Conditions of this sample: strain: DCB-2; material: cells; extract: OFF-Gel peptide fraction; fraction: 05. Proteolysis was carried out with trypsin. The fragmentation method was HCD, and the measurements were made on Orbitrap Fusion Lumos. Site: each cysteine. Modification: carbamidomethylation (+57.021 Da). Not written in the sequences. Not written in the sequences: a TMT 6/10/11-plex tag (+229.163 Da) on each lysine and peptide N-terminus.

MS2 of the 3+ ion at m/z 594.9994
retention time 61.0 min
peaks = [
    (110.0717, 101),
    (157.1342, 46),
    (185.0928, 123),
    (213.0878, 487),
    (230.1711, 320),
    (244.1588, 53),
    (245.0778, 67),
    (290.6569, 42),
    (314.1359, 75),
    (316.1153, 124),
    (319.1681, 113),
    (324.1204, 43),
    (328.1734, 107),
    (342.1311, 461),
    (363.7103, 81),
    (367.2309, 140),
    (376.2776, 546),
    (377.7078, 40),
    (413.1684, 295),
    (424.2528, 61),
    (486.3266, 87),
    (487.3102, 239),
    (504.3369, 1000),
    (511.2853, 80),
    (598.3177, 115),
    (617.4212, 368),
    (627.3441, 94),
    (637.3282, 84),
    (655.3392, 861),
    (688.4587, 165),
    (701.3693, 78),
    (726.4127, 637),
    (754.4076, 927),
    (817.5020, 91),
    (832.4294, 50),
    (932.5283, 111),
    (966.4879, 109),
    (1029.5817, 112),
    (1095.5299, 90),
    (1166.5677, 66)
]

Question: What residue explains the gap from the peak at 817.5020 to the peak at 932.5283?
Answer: Spacing 115.0263 -> aspartate (D), residue mass 115.0269.

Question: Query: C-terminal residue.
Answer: Lysine, i.e. K.

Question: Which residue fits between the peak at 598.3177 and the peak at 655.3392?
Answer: The gap is 57.0215, which matches glycine (G), residue mass 57.0215.

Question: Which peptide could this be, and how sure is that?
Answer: HGSSGVPDEAIQK
Assignment confidence: 99%
Runners-up: none

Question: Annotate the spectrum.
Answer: 504.34 y2, 754.41 b6, 655.34 b5, 726.41 a6, 376.28 y1, 213.09 int PD, 342.13 int PDE, 617.42 y3, 230.17 tag ion, 413.17 int PDEA, 487.31 y2-NH3, 688.46 y4, 367.23 b1, 316.12 int DEA, 185.09 int PD-CO, 598.32 b4, 319.17 b5-H2O^2, 1029.58 y7, 932.53 y6, 966.49 b8, 328.17 b5^2, 110.07 immonium H, 627.34 a5, 817.50 y5, 1095.53 b9, 486.33 y2-H2O, 637.33 b5-H2O, 511.29 b3, 245.08 int DE, 1166.57 b10, 424.25 b2, 244.16 y2-NH3^2, 324.12 int PDE-H2O, 290.66 b4-H2O^2, 377.71 b6^2

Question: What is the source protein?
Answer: Fructose-1,6-bisphosphate aldolase, class II (Dhaf_4839, B8FZ82), residues 208 to 220.

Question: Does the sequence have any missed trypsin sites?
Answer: It has none.